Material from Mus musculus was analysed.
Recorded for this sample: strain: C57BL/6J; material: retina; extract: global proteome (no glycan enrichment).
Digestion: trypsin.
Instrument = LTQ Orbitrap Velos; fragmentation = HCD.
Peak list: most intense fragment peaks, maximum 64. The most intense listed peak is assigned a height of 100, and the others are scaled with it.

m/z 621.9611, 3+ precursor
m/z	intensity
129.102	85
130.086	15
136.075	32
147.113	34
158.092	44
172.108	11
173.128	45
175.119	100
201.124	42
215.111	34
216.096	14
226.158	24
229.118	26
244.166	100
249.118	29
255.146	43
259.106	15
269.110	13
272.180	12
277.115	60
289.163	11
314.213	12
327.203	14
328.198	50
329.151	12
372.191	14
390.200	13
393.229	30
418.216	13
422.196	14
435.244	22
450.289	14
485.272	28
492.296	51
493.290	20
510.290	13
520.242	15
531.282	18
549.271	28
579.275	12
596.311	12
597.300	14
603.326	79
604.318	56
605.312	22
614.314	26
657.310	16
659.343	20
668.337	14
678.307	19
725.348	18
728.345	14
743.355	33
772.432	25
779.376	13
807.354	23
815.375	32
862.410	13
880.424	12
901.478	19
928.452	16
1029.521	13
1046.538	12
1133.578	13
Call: KLMHM[Oxidation]ADTIEEGTM[Oxidation]PK 70% / KLM[Oxidation]HMADTIEEGTM[Oxidation]PK 25%
The peaks do not settle the modification site.
From protein: Guanine nucleotide-binding protein G(t) subunit alpha-1 (Gnat1, P20612) | Residues: 102-117 | Protein's organism: Mus musculus
Fragment annotation (top candidate): y1-H2O (129.102); y1-NH3 (130.086); y1 (147.113); y2 (244.166); y3-CH4SO (327.203); b7²⁺ (422.196); y5-CH4SO (485.272); b4 (510.290); y5 (549.271); y6-CH4SO (614.314); b5 (657.310); y6 (678.307); b6 (728.345); y7-CH4SO (743.355); y7 (807.354)